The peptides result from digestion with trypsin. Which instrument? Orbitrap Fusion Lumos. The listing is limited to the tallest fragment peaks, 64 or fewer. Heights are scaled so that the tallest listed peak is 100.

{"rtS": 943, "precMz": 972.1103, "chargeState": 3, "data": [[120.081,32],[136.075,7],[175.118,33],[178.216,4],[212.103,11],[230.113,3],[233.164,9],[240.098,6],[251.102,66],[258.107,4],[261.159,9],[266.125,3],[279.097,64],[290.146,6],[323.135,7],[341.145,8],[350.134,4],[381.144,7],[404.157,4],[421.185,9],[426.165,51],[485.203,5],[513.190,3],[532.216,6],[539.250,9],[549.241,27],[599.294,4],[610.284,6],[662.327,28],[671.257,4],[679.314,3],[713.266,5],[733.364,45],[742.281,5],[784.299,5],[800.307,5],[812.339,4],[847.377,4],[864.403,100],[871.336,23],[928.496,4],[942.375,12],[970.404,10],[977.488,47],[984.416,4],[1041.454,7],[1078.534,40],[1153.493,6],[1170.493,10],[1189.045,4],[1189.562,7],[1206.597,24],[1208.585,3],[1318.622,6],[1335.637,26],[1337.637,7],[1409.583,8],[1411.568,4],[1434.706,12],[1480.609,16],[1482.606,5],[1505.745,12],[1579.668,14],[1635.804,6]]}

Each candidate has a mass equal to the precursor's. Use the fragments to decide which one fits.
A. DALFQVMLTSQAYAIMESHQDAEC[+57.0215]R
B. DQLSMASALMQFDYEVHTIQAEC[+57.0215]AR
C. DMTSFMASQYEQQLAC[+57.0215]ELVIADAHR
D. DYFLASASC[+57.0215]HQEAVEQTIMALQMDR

It's D: DYFLASASC[+57.0215]HQEAVEQTIMALQMDR.

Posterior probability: 99%
Identified fragments:
175.118,y1
290.146,y2
421.185,y3
549.241,y4
662.327,y5
733.364,y6
864.403,y7
977.488,y8
1078.534,y9
1206.597,y10
1335.637,y11
1434.706,y12
1505.745,y13
1318.622,y23++
279.097,b2
426.165,b3
539.250,b4
610.284,b5
1409.583,b12
1480.609,b13
1579.668,b14
404.157,y3-NH3
532.216,y4-NH3
847.377,y7-NH3
1189.562,y10-NH3
679.314,b6-H2O
251.102,a2
212.103,int(QT-H2O)
230.113,int(QT)
233.164,int(FL-CO)
240.098,int(QE-H2O)
258.107,int(QE)
261.159,int(FL)
266.125,int(HQ)
120.081,imm(F)
136.075,imm(Y)